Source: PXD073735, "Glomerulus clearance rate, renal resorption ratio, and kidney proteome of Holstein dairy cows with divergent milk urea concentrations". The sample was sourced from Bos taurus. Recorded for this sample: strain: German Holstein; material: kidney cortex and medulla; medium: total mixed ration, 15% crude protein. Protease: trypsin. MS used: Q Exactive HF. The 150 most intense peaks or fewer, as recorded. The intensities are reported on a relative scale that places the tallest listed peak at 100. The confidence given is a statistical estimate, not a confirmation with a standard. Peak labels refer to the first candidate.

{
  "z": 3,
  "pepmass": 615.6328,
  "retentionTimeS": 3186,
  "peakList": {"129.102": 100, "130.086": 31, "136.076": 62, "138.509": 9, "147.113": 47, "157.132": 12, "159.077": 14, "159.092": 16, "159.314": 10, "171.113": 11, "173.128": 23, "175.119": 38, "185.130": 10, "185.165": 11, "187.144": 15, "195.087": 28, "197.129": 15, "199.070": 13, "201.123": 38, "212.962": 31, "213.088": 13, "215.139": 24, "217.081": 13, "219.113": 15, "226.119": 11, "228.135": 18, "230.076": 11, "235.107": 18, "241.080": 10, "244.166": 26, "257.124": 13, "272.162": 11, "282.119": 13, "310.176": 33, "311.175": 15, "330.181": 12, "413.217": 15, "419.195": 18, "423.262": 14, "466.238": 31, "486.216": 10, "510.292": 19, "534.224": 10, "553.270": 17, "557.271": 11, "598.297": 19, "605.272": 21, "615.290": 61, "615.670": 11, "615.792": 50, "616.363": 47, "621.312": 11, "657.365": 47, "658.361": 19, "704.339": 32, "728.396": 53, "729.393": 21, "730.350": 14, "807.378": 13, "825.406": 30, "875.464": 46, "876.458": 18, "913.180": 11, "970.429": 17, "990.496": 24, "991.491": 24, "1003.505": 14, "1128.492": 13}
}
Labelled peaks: {"129.102": "y1-H2O", "130.086": "y1-NH3", "136.076": "Y immonium", "147.113": "y1", "195.087": "b2", "272.162": "internal SLA", "282.119": "b3", "310.176": "y2", "311.175": "y2+i", "419.195": "b9-H2O(2+)", "423.262": "y3", "466.238": "b5", "510.292": "y4", "553.270": "b6", "657.365": "y5", "728.396": "y6", "875.464": "y7", "970.429": "b10", "990.496": "y8", "991.491": "y8+i"}
Plausible peptides:
- GHSLASSNTDFAFSLYK	confident
Mods: none
Chemical formula: C83H121N21O27
Calculated monoisotopic mass: 1843.8741 Da
Mass error: +1.3 ppm
Explained intensity: 42%
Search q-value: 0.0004
Observed mass: 1843.877 Da
Peptide ends: one end was not made by the enzyme
Residues the ladder does not order: G1-H2, L4-A5, S7-T9